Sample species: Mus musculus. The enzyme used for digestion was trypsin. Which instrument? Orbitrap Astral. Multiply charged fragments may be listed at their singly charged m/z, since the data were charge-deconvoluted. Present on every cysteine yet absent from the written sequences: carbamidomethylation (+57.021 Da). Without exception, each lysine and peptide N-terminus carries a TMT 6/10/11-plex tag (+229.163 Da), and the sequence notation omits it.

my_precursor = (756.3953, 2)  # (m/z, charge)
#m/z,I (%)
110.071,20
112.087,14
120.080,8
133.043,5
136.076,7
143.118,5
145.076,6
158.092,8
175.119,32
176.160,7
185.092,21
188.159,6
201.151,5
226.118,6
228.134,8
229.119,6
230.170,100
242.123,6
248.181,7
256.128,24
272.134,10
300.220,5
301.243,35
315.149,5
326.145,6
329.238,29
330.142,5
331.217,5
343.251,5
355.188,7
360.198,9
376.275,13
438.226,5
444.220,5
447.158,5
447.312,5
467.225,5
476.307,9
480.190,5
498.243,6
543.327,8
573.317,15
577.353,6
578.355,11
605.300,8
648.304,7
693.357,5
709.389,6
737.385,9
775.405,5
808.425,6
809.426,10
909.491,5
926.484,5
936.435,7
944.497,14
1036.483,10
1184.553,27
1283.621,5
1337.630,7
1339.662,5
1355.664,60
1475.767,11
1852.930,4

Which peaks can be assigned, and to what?
imm. R-NH3 at 112.087 | imm. F at 120.080 | imm. C(cam) at 133.043 | y1-NH3+ at 158.092 | y1+ at 175.119 | int AVG at 228.134 | cleaved tag at 230.170 | y2-NH3+ at 272.134 | a1+ at 301.243 | b1+ at 329.238 | y3+ at 360.198 | y4-NH3+ at 444.220 | b2+ at 476.307 | int FTCA at 480.190 | b3+ at 577.353 | y6+ at 605.300 | a4+ at 709.389 | b4+ at 737.385 | y8+ at 775.405 | b5+ at 808.425 | y10+ at 1036.483

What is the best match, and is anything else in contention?
VFTCAVGSTANR (0.99)